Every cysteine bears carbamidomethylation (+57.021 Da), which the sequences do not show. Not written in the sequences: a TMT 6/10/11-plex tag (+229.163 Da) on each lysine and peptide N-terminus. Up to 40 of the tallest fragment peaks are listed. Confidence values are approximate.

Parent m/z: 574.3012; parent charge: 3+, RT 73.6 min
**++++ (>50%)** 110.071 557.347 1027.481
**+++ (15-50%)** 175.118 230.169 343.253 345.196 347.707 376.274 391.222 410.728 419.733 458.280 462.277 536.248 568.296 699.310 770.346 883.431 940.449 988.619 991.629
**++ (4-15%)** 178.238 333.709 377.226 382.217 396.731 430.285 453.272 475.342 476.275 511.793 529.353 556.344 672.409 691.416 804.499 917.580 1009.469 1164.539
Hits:
1. DIVHSGLAYTMER (99%)
Formula: C72[13C]4H122N19[15N]O23S
Calculated monoisotopic mass: 1719.8817 Da
Error: +0.0 ppm
Backbone bonds with an ion: 10 of 12
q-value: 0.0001
Source protein: Glutamate dehydrogenase 1, mitochondrial (GLUD1, A0ABI7WMV6)
Observed mass: 1719.882 Da
Residues the ladder does not order: T10-E12
Assigned peaks:
  175.118 y1
  536.248 y4
  699.310 y5
  770.346 y6
  883.431 y7
  940.449 y8
  1027.481 y9
  1164.539 y10
  345.196 b1
  458.280 b2
  557.347 b3
  347.707 b4 2+
  391.222 b5 2+
  419.733 b6 2+
  476.275 b7 2+
  511.793 b8 2+
  1009.469 y9-H2O
  382.217 b5-H2O 2+
  410.728 b6-H2O 2+
  430.285 a2
  529.353 a3
  568.296 p-H2O 3+
  110.071 immonium H
  230.169 cleaved tag

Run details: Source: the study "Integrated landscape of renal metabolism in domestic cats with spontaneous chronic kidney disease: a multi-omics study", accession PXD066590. Sample from Felis catus. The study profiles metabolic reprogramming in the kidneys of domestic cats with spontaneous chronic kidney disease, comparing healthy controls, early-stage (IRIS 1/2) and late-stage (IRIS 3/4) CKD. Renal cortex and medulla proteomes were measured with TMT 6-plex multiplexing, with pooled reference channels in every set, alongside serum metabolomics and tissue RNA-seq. Conditions of this sample: material: kidney medulla. The digesting enzyme was trypsin. Run on Orbitrap Fusion Lumos.